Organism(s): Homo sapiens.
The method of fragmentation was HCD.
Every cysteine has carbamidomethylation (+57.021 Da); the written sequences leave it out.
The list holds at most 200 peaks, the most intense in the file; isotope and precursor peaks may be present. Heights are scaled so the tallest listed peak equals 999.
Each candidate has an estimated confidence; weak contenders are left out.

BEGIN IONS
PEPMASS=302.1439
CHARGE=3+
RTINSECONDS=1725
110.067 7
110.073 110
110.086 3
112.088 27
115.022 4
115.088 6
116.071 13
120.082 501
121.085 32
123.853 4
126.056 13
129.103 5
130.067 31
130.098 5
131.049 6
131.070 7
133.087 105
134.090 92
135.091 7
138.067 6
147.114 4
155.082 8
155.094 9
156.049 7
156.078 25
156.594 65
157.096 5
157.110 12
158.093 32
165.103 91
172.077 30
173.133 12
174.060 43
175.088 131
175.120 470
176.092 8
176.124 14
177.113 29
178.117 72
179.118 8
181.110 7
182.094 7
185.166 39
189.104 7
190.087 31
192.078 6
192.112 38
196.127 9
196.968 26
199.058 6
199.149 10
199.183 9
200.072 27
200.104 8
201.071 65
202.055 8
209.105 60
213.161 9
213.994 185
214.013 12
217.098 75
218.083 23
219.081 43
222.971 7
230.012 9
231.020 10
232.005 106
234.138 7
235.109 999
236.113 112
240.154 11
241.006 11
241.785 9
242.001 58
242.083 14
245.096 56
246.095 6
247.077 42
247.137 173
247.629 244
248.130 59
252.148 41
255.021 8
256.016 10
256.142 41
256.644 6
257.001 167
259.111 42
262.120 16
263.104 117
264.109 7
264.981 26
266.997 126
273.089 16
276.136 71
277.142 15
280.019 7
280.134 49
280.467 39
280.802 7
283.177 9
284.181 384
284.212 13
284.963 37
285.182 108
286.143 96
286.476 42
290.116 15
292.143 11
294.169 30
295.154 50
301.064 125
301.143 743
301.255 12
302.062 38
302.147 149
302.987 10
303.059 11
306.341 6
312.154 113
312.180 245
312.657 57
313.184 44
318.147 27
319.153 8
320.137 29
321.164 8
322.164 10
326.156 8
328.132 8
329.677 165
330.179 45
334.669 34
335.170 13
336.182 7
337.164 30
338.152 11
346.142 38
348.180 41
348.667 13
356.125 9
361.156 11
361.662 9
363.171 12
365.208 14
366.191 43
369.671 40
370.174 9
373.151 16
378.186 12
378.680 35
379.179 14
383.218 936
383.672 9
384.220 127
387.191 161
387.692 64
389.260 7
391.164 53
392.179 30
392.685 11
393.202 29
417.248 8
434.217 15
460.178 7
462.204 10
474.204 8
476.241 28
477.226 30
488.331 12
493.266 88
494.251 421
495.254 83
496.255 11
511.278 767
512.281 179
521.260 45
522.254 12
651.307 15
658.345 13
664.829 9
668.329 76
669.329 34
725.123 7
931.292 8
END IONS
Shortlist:
1) MDFQAHR (99%)
Monoisotopic mass: 903.4021 Da; Precursor mass error: +8.5 ppm; Backbone bonds with an ion: 6 of 6; Organism: Homo sapiens; Residues whose order the peaks leave open: none
Ions assigned: 175.120: y1; 312.180: y2; 156.594: y2^2+; 383.218: y3; 192.112: y3^2+; 511.278: y4; 256.142: y4^2+; 658.345: y5; 329.677: y5^2+; 387.191: y6^2+; 247.077: b2; 157.110: y1-H2O; 158.093: y1-NH3; 294.169: y2-H2O; 295.154: y2-NH3; 365.208: y3-H2O; 366.191: y3-NH3; 493.266: y4-H2O; 494.251: y4-NH3; 247.629: y4-NH3^2+; 321.164: y5-NH3^2+; 378.186: y6-H2O^2+; 378.680: y6-NH3^2+; 219.081: a2; 181.110: int(AH-CO); 200.104: int(QA); 209.105: int(AH); 235.109: int(DF-CO); 263.104: int(DF); 276.136: int(FQ); 337.164: int(QAH); 391.164: int(DFQ); 462.204: int(DFQA); 110.073: immonium H; 112.088: immonium R-NH3; 120.082: immonium F; 121.085: immonium F isotope; 157.096: y2^2+ isotope; 176.124: y1 isotope; 236.113: int(DF-CO) isotope; 248.130: y4-NH3^2+ isotope; 256.644: y4^2+ isotope; 264.109: int(DF) isotope; 277.142: int(FQ) isotope; 313.184: y2 isotope; 330.179: y5^2+ isotope; 379.179: y6-NH3^2+ isotope; 384.220: y3 isotope; 387.692: y6^2+ isotope; 495.254: y4-NH3 isotope; 496.255: y4-NH3 2nd isotope; 512.281: y4 isotope